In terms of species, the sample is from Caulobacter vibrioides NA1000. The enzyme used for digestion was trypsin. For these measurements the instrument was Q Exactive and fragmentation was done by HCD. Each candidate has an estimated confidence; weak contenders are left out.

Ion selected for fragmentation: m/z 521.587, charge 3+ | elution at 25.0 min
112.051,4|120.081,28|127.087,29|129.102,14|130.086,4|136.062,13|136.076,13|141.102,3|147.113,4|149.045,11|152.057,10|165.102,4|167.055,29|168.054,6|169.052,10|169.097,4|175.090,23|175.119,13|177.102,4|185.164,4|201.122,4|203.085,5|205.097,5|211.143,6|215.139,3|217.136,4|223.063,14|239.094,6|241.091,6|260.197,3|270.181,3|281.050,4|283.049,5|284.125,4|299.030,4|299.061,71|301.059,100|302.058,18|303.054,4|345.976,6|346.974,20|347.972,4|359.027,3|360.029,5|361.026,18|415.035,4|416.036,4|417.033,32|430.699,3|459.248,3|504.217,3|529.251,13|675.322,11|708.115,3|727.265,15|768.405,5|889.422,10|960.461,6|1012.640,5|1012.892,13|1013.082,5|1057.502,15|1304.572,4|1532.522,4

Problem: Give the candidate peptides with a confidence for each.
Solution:
* AMGFVPADVTDFHR (99%)

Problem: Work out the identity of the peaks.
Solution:
* 175.119 = y1
* 459.248 = y3
* 675.322 = y5
* 889.422 = y7
* 960.461 = y8
* 1057.502 = y9
* 529.251 = y9(2+)
* 203.085 = b2
* 175.090 = a2
* 120.081 = F immonium

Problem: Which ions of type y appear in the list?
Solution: y1, y3, y5, y7, y8 and y9.

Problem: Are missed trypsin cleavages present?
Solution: Missed sites: 0.